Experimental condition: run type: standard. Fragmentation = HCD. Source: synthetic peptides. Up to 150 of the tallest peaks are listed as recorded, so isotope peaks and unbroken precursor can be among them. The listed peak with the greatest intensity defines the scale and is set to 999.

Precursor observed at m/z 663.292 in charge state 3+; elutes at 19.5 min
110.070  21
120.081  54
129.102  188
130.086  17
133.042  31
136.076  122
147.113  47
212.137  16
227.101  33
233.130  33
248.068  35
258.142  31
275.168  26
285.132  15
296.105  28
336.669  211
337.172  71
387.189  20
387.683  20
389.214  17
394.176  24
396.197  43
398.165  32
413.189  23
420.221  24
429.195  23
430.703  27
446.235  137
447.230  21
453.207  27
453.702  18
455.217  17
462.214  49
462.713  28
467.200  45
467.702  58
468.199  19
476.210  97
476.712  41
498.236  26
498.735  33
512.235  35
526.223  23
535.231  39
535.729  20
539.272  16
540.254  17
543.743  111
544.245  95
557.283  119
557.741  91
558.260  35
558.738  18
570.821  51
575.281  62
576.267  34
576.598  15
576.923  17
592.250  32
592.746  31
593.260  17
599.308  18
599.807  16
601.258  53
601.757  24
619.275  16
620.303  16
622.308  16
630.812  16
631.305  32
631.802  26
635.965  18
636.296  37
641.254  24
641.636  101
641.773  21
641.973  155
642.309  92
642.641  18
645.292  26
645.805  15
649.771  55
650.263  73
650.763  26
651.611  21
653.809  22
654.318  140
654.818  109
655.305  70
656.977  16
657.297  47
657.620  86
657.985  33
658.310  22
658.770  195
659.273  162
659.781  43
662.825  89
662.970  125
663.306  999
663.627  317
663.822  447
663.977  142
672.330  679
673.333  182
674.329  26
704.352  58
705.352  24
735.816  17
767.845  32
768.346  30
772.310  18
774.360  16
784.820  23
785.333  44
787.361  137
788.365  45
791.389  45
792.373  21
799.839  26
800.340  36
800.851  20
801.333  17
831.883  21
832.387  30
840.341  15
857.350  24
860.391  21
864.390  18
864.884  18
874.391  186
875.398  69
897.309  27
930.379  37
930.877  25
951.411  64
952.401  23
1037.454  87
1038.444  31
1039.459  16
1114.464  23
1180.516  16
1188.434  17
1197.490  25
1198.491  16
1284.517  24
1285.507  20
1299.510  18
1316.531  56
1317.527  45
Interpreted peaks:
mz,ion
147.11,y1+ +K
275.17,y2+ +Q
389.21,y3+ +N
446.24,y4+ +G
575.28,y5+ +E
672.33,y6+ +P
336.67,y6++
787.36,y7+ +D
394.18,y7++
874.39,y8+ +S
1037.45,y9+ +Y
1197.49,y10+ +C[Carbamidomethyl]
1284.52,y11+ +S
784.82,y13++ +HF
930.38,y15++ +YQ
420.22,b3+ +KYQ
557.28,b4+ +H
704.35,b5+ +F
791.39,b6+ +S
396.20,b6++
951.41,b7+ +C[Carbamidomethyl]
476.21,b7++
1114.46,b8+ +Y
557.74,b8++
601.26,b9++ +S
1316.53,b10+ +D
658.77,b10++
800.34,b13++ +PEG
857.35,b14++ +N
129.10,y1-H2O+
130.09,y1-NH3+
258.14,y2-NH3+
558.26,y5-NH3+
654.32,y6-H2O+
655.31,y6-NH3+
840.34,y14-NH3++
539.27,b4-H2O+
540.25,b4-NH3+
774.36,b6-NH3+
387.19,b6-H2O++
387.68,b6-NH3++
467.20,b7-H2O++
467.70,b7-NH3++
592.25,b9-H2O++
1299.51,b10-NH3+
649.77,b10-H2O++
650.26,b10-NH3++
657.30,precursor-H2O+++
657.62,precursor-NH3+++
227.10,internal PE
248.07,internal SC[Carbamidomethyl]
285.13,internal HF
398.17,internal PEGN
413.19,internal QHF
526.22,internal PEGNQ
110.07,imm(H)
120.08,imm(F)
133.04,imm(C(cam))
136.08,imm(Y)
337.17,y6++ iso1
468.20,b7-NH3++ iso1
476.71,b7++ iso1
601.76,b9++ iso1
650.76,b10-NH3++ iso1
659.27,b10++ iso1
659.78,b10++ iso2
673.33,y6+ iso1
705.35,b5+ iso1
788.37,y7+ iso1
875.40,y8+ iso1
930.88,y15++ iso1
1198.49,y10+ iso1
1317.53,b10+ iso1
Candidates, best first:
1. KYQHFSC[Carbamidomethyl]YSDPEGNQK [0.99]
Mods: carbamidomethylation on C7
Calculated mass: 1986.8530 Da
Bonds covered: 14 of 15
Residues the ladder does not order: Y2-Q3